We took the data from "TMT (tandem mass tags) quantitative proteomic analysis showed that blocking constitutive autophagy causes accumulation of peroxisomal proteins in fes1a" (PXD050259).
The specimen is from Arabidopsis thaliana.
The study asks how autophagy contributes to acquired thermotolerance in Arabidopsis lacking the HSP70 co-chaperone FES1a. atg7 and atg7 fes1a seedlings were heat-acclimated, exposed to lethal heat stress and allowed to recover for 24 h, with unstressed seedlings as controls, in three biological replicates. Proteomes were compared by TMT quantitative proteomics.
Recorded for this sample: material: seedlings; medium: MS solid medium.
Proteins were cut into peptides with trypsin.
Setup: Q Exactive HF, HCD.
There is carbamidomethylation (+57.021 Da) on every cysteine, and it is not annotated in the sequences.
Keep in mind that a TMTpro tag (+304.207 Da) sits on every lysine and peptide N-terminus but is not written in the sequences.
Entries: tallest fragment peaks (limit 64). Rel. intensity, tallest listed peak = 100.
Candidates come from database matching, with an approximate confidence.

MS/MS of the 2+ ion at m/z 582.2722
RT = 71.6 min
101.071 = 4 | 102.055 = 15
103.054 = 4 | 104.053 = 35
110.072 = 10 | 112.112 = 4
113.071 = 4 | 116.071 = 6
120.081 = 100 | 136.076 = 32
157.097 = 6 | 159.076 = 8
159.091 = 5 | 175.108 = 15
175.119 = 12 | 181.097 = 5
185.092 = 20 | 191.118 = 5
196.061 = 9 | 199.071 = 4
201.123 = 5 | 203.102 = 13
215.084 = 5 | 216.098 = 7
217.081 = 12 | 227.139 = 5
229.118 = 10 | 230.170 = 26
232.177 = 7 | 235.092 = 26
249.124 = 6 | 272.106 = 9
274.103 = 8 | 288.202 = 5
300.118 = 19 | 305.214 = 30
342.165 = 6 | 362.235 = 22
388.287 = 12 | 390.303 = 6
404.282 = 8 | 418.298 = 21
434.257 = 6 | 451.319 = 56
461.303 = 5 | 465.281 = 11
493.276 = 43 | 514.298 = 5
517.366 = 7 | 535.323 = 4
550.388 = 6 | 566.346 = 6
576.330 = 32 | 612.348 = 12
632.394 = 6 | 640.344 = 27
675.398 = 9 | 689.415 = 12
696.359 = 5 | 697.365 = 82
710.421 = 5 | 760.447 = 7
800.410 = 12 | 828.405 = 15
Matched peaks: 235.092 y2, 362.235 b1, 493.276 b2, 640.344 b3, 697.365 b4, 828.405 b5, 217.081 y2-H2O, 465.281 a2, 612.348 a3, 800.410 a5, 175.108 TT-CO internal, 185.092 TT-H2O internal, 203.102 TT internal, 104.053 immonium M, 120.081 immonium F, 305.214 intact tag
Top candidate: GMFGMTTD
Match probability: 0.98
Mass error: -2.1 ppm
Bond coverage: 6 of 7
Cleavage: one end was not made by the enzyme